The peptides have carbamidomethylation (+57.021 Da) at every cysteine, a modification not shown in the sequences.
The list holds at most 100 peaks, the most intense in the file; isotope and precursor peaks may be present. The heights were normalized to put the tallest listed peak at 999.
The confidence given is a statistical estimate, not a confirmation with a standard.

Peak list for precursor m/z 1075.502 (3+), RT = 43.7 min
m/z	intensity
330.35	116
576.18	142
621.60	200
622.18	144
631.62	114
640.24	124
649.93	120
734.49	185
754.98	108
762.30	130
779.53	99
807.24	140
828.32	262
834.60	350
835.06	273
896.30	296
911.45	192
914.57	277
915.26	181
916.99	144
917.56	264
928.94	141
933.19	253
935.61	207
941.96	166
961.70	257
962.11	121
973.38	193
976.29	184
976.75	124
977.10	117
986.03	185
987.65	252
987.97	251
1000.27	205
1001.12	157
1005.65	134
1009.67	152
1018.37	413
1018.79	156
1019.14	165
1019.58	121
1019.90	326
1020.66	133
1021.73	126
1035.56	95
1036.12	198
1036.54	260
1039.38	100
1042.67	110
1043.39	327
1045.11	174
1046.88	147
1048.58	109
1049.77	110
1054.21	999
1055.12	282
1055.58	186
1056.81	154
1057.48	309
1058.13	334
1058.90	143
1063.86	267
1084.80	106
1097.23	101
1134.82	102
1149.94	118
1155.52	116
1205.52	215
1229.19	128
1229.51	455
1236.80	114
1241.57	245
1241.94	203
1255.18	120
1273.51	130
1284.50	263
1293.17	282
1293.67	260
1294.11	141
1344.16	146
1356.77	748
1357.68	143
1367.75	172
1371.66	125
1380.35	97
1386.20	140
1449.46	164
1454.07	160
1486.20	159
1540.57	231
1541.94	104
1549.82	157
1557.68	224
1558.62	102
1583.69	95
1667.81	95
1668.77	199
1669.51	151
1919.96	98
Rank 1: TYM(ox)EVKGTGTANQCPTIDGGSETFSFKPGK
ID confidence: 0.90
Calculated monoisotopic mass: 3223.4802 Da | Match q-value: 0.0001 | Organism: Arabidopsis thaliana | Precursor neutral mass: 3223.484 Da | Order taken from the database: T1-Y2, M3-V5, G7-T8, G9-A11, N12-Q13, T16-I17, S21-E22, T23-S25, F26-K30
Ions assigned:
m/z 576.18: y5
m/z 911.45: y8
m/z 1241.57: y12
m/z 1356.77: y13
m/z 1667.81: y16
m/z 834.60: y16++
m/z 914.57: y17++
m/z 1035.56: y19++
m/z 1149.94: y22++
m/z 1229.51: y24++
m/z 1293.17: y25++
m/z 987.65: y28+++
m/z 640.24: b5
m/z 1155.52: b11
m/z 1557.68: b14
m/z 779.53: b14++
m/z 828.32: b15++
m/z 1049.77: b20++
m/z 622.18: b5-H2O
m/z 1540.57: b14-NH3
m/z 1357.68: y13 isotope
m/z 1558.62: b14 isotope

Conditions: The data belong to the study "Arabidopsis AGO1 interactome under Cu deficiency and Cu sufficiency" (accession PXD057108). The biological material was derived from Arabidopsis thaliana. Sample details: strain: Col-0; material: seedlings; time: 12 days growth; extract: Strep-Tactin affinity purification of TST-AGO1 complexes. The digestion used trypsin. Tandem mass spectra were obtained on Orbitrap Fusion by means of CID fragmentation. Low-resolution MS/MS; allow 0.5 m/z on fragment masses.